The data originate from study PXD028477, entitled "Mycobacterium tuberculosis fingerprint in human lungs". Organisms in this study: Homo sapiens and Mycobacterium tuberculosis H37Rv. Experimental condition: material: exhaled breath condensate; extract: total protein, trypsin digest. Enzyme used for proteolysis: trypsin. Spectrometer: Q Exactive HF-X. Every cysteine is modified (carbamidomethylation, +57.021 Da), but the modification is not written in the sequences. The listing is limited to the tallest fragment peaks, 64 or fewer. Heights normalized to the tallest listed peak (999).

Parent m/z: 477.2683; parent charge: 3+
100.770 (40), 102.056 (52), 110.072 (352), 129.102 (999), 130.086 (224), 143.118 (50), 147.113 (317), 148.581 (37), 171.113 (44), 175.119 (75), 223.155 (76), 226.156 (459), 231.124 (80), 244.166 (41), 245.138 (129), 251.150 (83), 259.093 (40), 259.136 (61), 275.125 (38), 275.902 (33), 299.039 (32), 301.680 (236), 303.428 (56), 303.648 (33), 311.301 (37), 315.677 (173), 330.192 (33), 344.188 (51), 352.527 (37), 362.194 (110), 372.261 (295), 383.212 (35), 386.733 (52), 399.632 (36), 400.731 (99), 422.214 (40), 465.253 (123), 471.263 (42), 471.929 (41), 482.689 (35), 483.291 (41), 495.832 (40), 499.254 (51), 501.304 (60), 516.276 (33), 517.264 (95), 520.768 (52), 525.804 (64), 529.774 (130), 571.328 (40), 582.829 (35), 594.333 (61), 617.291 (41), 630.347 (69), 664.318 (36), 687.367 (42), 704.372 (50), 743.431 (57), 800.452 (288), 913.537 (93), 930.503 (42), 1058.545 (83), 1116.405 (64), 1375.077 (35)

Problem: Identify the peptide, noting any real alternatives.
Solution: GGKHHLGLEEPKK (99%)

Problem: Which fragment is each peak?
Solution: {"129.102": "y1-H2O", "226.156": "internal PK", "110.072": "imm(H)", "147.113": "y1", "372.261": "y3", "800.452": "b8", "130.086": "y1-NH3", "315.677": "b6++", "529.774": "b10++", "465.253": "b9++", "362.194": "b4-H2O", "400.731": "b8++", "517.264": "b5", "913.537": "y8", "1058.545": "b10", "251.150": "internal HL", "223.155": "internal HL-CO", "630.347": "b6", "525.804": "y9++", "259.136": "b5++", "594.333": "y10++", "501.304": "y4", "743.431": "y6", "520.768": "b10-H2O++", "102.056": "imm(E)", "344.188": "b7++", "499.254": "b5-H2O", "143.118": "internal LG-CO", "171.113": "internal LG", "471.263": "precursor-H2O+++", "687.367": "b7", "483.291": "y4-H2O", "259.093": "internal EE", "275.125": "internal HH"}

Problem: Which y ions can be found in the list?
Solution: y1, y3, y4, y6, y8, y9 and y10.

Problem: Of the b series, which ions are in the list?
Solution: b5, b6, b7, b8, b9 and b10.